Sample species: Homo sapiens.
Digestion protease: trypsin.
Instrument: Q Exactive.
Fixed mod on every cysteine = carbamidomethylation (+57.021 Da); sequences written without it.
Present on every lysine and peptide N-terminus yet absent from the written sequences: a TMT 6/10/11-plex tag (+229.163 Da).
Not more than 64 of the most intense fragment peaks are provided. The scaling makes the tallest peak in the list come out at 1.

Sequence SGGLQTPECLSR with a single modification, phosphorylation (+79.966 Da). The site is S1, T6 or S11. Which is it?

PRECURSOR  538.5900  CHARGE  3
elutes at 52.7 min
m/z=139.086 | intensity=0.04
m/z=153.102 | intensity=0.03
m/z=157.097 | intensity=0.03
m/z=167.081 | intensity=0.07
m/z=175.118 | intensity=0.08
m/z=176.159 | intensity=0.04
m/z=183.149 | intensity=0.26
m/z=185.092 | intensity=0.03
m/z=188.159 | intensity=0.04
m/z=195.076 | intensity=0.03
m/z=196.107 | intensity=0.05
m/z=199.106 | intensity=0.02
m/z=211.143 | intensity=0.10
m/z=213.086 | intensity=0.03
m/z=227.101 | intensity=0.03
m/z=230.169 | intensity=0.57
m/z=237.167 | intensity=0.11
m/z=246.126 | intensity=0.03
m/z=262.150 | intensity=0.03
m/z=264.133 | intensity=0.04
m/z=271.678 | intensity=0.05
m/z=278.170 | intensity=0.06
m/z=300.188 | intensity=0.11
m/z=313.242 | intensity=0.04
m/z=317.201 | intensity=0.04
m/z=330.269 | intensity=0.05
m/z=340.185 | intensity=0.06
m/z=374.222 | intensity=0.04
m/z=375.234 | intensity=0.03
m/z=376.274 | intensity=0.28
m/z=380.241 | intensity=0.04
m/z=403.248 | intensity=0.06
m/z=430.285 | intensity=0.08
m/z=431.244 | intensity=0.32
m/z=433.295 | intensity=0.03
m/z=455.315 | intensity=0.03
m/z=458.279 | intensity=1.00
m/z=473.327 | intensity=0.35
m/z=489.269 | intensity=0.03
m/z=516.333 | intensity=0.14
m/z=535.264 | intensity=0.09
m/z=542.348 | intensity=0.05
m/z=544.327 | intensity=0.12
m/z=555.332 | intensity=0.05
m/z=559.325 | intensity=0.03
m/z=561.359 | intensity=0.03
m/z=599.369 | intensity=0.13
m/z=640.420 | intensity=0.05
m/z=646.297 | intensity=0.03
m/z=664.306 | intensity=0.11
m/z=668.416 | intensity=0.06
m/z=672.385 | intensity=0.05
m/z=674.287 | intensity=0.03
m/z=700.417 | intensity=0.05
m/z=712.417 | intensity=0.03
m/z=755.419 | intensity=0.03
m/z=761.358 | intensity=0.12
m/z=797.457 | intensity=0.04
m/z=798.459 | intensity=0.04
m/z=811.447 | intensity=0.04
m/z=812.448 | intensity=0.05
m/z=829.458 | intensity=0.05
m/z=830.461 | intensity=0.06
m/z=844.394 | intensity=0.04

The modification is on T6: SGGLQT[+79.9663]PECLSR. Looking at b3 at 431.244, b4 at 544.327 and b5 at 672.385, the match is with T6, not with S1. The evidence from y4 at 535.264, y5 at 664.306 and y6 at 761.358 fits T6 and not S11.

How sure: 99%
Peak assignments: y1 (175.118); y2 (262.150); y3 (375.234); y4 (535.264); y5 (664.306); y6 (761.358); b1 (317.201); b2 (374.222); b3 (431.244); b4 (544.327); b5 (672.385); y5-H2O (646.297); y7-H3PO4 (844.394); b6-H3PO4 (755.419); a3 (403.248); a4 (516.333); tag ion (230.169)